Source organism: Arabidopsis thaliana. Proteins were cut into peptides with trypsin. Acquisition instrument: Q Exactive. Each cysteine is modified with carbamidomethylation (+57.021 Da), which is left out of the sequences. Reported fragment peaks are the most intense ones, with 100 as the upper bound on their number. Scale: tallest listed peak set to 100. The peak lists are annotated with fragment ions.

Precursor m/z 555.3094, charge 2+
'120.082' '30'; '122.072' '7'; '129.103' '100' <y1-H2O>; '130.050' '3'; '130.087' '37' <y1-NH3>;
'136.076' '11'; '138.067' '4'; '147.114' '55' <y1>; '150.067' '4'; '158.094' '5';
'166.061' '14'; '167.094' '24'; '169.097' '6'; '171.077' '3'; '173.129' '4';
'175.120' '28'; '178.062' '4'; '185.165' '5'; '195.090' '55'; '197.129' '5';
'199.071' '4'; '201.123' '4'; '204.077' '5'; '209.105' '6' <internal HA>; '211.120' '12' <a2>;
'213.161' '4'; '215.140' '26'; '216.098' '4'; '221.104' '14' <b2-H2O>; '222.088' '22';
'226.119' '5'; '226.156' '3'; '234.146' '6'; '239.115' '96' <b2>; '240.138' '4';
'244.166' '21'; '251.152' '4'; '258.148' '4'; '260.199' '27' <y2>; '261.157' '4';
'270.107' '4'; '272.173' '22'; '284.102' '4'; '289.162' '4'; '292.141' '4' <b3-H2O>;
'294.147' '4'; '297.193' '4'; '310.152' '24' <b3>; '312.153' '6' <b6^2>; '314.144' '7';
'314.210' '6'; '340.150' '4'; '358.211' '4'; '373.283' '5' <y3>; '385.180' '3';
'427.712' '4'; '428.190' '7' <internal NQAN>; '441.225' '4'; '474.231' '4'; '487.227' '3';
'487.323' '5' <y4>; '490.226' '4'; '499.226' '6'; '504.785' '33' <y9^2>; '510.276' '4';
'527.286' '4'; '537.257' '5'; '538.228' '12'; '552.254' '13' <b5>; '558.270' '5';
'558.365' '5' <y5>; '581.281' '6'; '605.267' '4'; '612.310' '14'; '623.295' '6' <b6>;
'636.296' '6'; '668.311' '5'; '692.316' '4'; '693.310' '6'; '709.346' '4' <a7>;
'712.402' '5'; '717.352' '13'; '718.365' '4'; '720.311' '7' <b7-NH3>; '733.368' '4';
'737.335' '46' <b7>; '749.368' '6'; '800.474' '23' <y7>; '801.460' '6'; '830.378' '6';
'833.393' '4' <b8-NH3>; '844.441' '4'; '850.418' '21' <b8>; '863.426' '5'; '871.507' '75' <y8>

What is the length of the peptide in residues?
The peptide has 10 residues.

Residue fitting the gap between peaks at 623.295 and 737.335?
Gap: 114.040 | Match: asparagine (N) | Residue mass: 114.043

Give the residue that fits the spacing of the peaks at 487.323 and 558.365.
The residue matching the gap of 71.042 is alanine (A), residue mass 71.037.

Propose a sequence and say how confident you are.
THANQANILK
P(correct): 99%

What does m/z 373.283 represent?
That's y3 at m/z 373.283, in other words the last 3 residues (ILK), charge 1+.

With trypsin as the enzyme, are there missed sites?
None present.